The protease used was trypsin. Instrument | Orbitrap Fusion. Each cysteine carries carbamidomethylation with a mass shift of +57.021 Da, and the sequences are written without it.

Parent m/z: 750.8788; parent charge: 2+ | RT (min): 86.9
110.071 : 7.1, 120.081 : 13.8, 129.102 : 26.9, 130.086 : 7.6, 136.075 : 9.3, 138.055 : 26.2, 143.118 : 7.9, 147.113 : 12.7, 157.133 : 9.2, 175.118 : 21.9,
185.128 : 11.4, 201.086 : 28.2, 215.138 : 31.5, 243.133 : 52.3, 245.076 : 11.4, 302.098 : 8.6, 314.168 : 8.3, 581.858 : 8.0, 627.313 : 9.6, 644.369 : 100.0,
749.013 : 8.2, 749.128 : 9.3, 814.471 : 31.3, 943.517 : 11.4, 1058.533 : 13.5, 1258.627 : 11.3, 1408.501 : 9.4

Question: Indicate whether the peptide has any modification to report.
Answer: The answer is no.

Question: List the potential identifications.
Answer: LEAEDEGIPSTAIR
Reliability: confident

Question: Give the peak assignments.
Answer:
157.13 int(AI-CO)
175.12 y1
185.13 int(AI)
201.09 int(EA)
215.14 a2
243.13 b2
245.08 int(ED)
302.10 int(DEG)
314.17 b3
644.37 y6
814.47 y8
943.52 y9
1058.53 y10
1258.63 y12

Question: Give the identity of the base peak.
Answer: That's y6 at m/z 644.369, in other words the last 6 residues (PSTAIR), charge 1+.

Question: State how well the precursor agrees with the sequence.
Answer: We calculate m/z 750.8807, so the error is -2.5 ppm.

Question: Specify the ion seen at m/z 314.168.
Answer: It is b3 at m/z 314.168: the first 3 residues (LEA), charge 1+.